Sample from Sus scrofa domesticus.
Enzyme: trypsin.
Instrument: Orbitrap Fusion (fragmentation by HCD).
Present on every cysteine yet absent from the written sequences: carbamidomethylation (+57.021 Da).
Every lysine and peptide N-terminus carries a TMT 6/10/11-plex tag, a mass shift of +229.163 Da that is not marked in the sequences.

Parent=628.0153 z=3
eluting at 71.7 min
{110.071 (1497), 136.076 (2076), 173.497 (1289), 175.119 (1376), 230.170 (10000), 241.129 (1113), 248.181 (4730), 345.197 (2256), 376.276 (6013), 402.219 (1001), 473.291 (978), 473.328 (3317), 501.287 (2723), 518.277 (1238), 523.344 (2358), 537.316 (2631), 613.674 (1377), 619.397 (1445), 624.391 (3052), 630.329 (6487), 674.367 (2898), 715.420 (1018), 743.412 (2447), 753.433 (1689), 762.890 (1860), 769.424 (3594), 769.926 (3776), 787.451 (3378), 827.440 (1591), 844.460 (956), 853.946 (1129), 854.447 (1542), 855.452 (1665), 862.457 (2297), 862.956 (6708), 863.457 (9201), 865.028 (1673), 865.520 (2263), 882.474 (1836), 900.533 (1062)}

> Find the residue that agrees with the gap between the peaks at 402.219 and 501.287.
For a gap of 99.068, the match is valine (V), with residue mass 99.068.

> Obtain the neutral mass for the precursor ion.
With 1.00728 as the proton mass, (m/z − 1.00728) × 3 = 1881.024 Da.

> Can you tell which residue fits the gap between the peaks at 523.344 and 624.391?
The interval measures 101.047 and matches threonine (T), residue mass 101.048.

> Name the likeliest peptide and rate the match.
DGVELTREETFK, probability 99%

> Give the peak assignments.
230.17,cleaved tag
345.20,b1
376.28,y1
402.22,b2
473.29,a3
501.29,b3
523.34,y2
624.39,y3
630.33,b4
715.42,a5
743.41,b5
753.43,y4
769.42,y11^2
769.93,y11^2 13C
844.46,b6
882.47,y5
Likely co-fragmented peptide: SSNVGLIQLNRPK, charge 3, m/z 628.72; its peaks: y2 473.33, b3 518.28, b5 674.37, b6 787.45, b7 900.53